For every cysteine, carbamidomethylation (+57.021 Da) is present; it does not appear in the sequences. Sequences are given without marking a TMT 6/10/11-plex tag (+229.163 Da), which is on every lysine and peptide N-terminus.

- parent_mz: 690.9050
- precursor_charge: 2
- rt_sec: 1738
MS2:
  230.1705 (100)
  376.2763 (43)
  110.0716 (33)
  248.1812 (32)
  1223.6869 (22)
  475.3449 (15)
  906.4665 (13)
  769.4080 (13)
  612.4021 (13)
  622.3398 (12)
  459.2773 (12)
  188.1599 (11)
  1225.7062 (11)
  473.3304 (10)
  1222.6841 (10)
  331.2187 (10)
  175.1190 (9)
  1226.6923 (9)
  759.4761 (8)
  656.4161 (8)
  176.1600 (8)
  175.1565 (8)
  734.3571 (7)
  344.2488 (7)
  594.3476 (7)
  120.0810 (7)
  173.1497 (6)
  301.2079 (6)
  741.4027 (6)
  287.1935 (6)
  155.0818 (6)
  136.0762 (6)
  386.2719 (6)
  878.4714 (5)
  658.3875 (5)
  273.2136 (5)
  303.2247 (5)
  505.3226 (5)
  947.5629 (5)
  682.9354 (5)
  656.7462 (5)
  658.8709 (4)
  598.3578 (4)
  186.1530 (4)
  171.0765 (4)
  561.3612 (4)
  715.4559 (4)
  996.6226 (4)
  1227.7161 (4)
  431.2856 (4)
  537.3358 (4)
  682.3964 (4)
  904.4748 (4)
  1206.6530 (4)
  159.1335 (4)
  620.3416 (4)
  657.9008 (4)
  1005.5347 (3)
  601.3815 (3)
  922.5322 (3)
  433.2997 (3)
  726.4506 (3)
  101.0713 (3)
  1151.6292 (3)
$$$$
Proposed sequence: TQYFHVK
Confidence: very high, 99%
Mods: only the fixed ones
Molecular formula: C60[13C]8H103N13[15N]2O15
Calculated mass: 1379.7967 Da
Matched intensity: 53%
Backbone bonds with an ion: 6 of 6
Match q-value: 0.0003
Organism: Homo sapiens
Order taken from the database: none
Assignments: 101.0713 immonium Q; 110.0716 immonium H; 120.0810 immonium F; 136.0762 immonium Y; 230.1705 intact tag; 303.2247 a1; 331.2187 b1; 376.2763 y1; 431.2856 a2; 459.2773 b2; 475.3449 y2; 594.3476 a3; 612.4021 y3; 622.3398 b3; 682.3964 precursor-NH3++; 759.4761 y4; 769.4080 b4; 878.4714 a5; 906.4665 b5; 922.5322 y5; 1005.5347 b6

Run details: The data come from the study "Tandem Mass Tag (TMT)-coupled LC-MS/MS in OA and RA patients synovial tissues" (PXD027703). The biological source of the sample is Homo sapiens. Digest: trypsin. The measurements used Q Exactive as the mass spectrometer and HCD for fragmentation.